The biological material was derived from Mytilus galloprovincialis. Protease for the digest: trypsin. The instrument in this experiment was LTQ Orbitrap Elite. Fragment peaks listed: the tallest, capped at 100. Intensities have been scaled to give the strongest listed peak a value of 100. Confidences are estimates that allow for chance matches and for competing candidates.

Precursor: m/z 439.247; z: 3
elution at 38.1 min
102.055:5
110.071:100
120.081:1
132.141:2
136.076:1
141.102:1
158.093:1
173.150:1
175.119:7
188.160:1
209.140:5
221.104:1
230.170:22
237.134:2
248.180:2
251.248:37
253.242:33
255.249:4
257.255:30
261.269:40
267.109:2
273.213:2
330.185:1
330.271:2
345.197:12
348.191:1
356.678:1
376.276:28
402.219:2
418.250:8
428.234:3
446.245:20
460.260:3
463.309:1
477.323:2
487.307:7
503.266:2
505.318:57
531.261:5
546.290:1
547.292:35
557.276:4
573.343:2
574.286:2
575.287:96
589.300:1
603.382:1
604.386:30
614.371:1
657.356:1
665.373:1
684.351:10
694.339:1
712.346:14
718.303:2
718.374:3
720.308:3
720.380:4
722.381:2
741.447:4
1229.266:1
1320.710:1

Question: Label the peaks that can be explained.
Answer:
102.055: imm(E)
110.071: imm(H)
209.140: HV-CO internal
230.170: cleaved tag
237.134: HV internal
267.109: EH internal
345.197: b1
356.678: b4^2
376.276: y1
418.250: a2
428.234: b2-H2O
446.245: b2
487.307: y2-H2O
505.318: y2
547.292: a3
557.276: b3-H2O
575.287: b3
604.386: y3
684.351: a4
694.339: b4-H2O
712.346: b4
741.447: y4

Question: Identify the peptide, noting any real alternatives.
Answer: (tmt)-DTEHVEK(tmt)
Assignment confidence: very high, 99%

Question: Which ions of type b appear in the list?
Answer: b1, b2, b3 and b4.

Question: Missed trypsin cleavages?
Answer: Missed cleavages: none.

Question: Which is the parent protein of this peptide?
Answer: methylmalonyl-CoA mutase (MGAL_10B076692, A0A8B6HIH7), residues 72 to 78.